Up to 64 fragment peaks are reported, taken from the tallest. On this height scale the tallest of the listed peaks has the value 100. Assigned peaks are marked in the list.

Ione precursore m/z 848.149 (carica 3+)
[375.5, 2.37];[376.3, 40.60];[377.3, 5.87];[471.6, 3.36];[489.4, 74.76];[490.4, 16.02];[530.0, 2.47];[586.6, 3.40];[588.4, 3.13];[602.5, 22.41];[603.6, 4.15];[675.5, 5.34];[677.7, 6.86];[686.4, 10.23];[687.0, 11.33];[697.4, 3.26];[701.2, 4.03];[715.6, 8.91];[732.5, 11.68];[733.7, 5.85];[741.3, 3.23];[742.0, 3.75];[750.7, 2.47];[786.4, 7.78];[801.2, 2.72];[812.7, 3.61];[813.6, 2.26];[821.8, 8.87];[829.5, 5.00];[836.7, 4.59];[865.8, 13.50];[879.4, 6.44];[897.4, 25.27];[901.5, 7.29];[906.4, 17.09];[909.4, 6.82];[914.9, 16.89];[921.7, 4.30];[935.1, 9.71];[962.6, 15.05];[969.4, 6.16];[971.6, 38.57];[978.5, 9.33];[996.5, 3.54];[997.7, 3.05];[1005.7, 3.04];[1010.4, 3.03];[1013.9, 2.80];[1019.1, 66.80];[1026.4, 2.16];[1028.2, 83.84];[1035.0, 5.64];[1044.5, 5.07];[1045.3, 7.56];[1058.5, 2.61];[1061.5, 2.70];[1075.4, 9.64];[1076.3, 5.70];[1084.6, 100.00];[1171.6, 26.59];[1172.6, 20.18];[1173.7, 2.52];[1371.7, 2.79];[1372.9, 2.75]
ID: no confident match
Precursor neutral mass: 2541.425 Da

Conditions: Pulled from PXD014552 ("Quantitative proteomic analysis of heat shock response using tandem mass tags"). Sample from Saccharomyces cerevisiae. Experimental condition: run type: fraction series; method: TMT 2-plex, multinotch SPS-MS3, Orbitrap Fusion; fraction: super-fraction 10. The fragment scans are low resolution (about ±0.5 m/z).